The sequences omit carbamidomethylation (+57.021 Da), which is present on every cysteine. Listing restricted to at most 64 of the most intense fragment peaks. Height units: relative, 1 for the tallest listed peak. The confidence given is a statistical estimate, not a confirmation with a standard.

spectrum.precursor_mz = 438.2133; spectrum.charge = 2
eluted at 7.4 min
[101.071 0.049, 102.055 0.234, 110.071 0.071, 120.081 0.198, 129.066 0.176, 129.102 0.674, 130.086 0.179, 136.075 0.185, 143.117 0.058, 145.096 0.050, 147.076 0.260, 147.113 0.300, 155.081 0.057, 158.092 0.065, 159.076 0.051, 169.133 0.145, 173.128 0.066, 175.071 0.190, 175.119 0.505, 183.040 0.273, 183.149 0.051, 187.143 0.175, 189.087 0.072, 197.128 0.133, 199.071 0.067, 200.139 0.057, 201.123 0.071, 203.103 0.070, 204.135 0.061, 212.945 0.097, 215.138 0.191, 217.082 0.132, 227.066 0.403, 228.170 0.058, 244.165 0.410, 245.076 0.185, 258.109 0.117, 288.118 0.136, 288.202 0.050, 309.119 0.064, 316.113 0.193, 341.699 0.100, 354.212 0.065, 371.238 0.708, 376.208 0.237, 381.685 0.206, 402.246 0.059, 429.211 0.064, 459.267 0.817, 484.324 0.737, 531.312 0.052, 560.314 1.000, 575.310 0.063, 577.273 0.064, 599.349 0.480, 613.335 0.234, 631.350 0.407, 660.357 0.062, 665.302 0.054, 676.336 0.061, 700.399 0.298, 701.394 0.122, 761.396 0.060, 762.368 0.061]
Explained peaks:
175.119 y1
288.202 y2
402.246 y3
459.267 y4
560.314 y5
631.350 y6
245.076 b2
316.113 b3
158.092 y1-NH3
613.335 y6-H2O
227.066 b2-H2O
102.055 a1
217.082 a2
288.118 a3
429.211 parent-H2O++
Ranked matches:
1) [+27.9949]-TDATGNIR [0.85]
2) anything else [0.15]
Mods: formylation on the N-terminus
Formula: C34H58N12O15
Precursor error: -2.8 ppm
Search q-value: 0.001
From protein: Uncharacterized protein DDB_G0288133 (DDB_G0288133, Q54JD4)
Position in protein: 93-100
Protein's organism: Dictyostelium discoideum
Order not fixed by the main ion series: T1-D2

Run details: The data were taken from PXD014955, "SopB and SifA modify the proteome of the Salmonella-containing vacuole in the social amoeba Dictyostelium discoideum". The study's record names Dictyostelium discoideum and Salmonella enterica subsp. enterica serovar Typhimurium str. 14028S. Experimental condition: fraction: gel slice 7. Protein cleavage by trypsin. The instrument in this experiment was Q Exactive; ions were fragmented by HCD.